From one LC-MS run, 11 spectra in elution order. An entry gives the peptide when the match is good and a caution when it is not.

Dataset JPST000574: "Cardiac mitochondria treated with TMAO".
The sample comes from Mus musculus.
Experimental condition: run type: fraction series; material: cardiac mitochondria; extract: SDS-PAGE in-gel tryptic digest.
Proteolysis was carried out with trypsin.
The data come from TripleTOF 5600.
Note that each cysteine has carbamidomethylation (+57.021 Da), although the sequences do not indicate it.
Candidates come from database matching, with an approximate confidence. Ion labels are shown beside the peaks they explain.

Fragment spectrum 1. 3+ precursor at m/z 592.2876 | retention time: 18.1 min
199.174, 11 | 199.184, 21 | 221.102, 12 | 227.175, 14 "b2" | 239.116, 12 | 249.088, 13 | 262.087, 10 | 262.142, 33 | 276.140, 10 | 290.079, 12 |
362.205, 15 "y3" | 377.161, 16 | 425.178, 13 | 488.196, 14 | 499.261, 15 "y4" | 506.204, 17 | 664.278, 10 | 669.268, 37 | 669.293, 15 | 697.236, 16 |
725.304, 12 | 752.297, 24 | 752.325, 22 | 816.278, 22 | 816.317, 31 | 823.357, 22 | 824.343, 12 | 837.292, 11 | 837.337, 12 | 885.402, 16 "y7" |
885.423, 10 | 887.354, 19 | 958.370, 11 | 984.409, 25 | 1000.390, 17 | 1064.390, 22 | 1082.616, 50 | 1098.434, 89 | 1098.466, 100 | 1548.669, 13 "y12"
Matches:
  LICEM[+15.9949]KVEEQHTNK - 0.90
PTMs: oxidation on M5; Elemental formula: C73H123N21O26S2; Monoisotopic mass: 1773.8390 Da; Explained intensity: 8%; From protein: Acyl-coenzyme A thioesterase 13 (Acot13, Q9CQR4)

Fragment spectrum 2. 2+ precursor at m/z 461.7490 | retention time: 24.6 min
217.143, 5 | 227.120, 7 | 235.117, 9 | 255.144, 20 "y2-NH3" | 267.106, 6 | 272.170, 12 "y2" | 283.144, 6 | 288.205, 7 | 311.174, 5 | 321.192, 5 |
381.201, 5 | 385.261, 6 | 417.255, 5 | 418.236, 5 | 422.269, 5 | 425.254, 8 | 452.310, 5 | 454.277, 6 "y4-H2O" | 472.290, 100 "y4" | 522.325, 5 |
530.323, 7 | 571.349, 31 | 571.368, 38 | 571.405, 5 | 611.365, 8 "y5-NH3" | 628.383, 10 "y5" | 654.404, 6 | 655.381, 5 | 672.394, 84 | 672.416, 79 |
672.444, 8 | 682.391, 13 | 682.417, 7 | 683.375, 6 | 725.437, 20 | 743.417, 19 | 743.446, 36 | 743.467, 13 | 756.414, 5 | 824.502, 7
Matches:
  M[+15.9949]FRLSPR - 0.60

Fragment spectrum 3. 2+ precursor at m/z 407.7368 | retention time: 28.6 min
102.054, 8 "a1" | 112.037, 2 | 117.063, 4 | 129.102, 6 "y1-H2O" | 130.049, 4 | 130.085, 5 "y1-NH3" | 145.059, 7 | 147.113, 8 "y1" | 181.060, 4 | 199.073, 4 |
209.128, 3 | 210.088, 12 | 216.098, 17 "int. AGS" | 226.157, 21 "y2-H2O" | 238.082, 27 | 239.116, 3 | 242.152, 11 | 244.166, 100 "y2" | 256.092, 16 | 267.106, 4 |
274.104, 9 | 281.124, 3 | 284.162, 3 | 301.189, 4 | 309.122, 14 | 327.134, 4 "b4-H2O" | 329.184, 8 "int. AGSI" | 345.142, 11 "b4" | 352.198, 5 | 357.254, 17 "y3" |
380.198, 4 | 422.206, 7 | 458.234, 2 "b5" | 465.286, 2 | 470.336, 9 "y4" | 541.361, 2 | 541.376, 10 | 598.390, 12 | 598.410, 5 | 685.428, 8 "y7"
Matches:
  EAGSILPK - 0.99
PTMs: none; Elemental formula: C36H63N9O12; Monoisotopic mass: 813.4596 Da; Explained intensity: 55%; From protein: Cathepsin R (Ctsr, Q9JIA9)

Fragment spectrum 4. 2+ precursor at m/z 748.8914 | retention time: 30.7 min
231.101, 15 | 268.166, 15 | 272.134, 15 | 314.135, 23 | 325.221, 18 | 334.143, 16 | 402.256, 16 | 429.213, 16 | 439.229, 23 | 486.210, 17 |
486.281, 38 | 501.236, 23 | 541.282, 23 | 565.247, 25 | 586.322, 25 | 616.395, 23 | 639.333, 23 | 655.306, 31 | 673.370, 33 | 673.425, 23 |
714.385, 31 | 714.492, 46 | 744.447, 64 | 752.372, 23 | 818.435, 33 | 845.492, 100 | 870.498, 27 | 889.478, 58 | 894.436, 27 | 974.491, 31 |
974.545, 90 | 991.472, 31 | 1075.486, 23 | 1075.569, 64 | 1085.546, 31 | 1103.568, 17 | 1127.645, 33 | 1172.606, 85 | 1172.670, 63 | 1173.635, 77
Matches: unassigned

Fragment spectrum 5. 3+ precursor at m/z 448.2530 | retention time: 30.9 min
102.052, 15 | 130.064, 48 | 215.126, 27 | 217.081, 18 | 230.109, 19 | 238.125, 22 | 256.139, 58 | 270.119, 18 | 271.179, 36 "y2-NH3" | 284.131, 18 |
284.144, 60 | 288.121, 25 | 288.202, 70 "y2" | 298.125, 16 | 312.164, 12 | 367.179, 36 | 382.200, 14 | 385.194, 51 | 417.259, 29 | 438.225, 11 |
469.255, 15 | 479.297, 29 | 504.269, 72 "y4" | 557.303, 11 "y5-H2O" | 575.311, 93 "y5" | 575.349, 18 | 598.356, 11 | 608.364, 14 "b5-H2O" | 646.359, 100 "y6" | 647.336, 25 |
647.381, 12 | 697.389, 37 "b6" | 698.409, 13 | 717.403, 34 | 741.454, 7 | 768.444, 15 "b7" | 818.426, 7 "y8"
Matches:
  KIPWTAAASELR - 0.90
PTMs: none; Elemental formula: C61H99N17O17; Monoisotopic mass: 1341.7405 Da; Explained intensity: 41%; From protein: SRA stem-loop-interacting RNA-binding protein, mitochondrial (Slirp, Q9D8T7)

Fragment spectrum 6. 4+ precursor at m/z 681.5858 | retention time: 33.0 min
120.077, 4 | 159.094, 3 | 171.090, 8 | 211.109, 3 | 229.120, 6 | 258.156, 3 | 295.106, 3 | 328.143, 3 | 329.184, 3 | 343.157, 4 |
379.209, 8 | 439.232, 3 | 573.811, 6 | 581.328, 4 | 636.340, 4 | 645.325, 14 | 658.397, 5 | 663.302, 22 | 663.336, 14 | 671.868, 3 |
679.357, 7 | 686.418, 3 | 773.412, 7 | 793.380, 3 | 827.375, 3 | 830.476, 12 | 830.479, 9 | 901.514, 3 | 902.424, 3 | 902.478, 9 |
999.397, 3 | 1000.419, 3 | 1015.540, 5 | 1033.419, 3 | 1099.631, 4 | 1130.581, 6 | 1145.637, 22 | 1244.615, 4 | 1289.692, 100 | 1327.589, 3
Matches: no peptide assigned

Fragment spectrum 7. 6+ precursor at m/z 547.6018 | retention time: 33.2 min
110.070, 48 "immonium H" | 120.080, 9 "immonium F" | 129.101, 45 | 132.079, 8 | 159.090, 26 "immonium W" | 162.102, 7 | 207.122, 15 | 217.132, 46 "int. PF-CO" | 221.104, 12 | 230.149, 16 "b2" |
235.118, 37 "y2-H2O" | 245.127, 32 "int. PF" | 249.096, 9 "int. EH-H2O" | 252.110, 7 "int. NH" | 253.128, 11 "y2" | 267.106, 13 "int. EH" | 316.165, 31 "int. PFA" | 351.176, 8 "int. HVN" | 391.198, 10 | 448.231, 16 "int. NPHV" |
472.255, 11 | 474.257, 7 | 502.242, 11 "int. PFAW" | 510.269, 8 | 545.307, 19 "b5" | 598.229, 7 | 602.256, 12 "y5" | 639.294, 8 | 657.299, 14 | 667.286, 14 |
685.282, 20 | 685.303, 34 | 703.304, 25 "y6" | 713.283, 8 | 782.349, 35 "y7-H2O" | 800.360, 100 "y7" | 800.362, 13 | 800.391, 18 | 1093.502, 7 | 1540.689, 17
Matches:
  TKPFAWGDGNHTLFHNPHVNPLPTGYEHP - 0.60

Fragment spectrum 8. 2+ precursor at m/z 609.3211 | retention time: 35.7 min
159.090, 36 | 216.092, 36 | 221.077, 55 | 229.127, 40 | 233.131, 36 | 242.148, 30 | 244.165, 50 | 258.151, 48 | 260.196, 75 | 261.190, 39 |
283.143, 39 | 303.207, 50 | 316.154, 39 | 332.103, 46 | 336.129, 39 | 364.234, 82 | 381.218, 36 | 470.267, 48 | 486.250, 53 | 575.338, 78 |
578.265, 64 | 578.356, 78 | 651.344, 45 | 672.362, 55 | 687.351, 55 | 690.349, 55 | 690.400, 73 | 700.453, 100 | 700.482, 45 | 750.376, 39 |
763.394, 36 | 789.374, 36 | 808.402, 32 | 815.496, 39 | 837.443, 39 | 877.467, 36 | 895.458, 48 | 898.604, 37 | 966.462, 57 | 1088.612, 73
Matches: unidentified

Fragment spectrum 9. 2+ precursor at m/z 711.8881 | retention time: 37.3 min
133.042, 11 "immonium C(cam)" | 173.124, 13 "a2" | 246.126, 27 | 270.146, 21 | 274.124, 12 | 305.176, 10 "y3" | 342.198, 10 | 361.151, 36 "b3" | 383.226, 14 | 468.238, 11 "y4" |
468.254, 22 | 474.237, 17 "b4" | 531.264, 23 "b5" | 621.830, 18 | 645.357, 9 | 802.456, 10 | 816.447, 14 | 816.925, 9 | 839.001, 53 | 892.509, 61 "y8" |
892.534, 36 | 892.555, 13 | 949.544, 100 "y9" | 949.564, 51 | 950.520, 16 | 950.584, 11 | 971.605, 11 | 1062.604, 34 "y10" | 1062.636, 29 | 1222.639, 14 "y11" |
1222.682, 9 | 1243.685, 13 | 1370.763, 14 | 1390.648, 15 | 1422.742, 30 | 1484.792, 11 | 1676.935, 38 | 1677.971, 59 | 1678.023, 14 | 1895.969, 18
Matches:
  SLCLGPTLIYSAK - 0.99
PTMs: only the fixed ones; Elemental formula: C64H107N15O19S; Monoisotopic mass: 1421.7588 Da; Explained intensity: 35%; From protein: Succinate dehydrogenase cytochrome b560 subunit, mitochondrial (Sdhc, Q9CZB0)

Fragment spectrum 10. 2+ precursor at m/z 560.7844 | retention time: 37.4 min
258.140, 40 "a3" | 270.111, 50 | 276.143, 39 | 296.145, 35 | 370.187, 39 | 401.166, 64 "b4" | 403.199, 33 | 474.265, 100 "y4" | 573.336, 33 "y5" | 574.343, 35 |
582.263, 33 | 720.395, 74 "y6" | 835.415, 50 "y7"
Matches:
  [+42.0106]-AATDFVGEIR - 0.90
PTMs: acetylation on the N-terminus; Elemental formula: C49H77N13O17; Monoisotopic mass: 1119.5560 Da; Explained intensity: 58%; From protein: Small integral membrane protein 5 (Smim5, Q8BT42)

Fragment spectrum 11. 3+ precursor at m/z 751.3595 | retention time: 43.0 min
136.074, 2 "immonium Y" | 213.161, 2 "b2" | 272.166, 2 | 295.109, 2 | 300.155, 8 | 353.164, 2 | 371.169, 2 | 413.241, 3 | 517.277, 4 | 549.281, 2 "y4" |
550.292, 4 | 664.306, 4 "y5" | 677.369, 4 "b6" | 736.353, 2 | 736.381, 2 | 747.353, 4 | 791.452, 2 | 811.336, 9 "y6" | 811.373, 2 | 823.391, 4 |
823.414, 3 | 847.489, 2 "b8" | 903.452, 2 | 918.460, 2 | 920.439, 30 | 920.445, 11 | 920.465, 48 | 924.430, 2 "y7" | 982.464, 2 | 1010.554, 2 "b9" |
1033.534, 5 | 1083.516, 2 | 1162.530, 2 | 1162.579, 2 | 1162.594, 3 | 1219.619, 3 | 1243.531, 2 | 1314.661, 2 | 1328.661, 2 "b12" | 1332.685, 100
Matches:
  LVYMGLLGYCTGLM[+15.9949]DNM[+15.9949]LR - 0.90
PTMs: oxidation on M14 and oxidation on M17; Elemental formula: C97H158N24O29S4; Monoisotopic mass: 2251.0509 Da; Explained intensity: 11%; From protein: NADH dehydrogenase [ubiquinone] 1 subunit C2 (Ndufc2, Q9CQ54)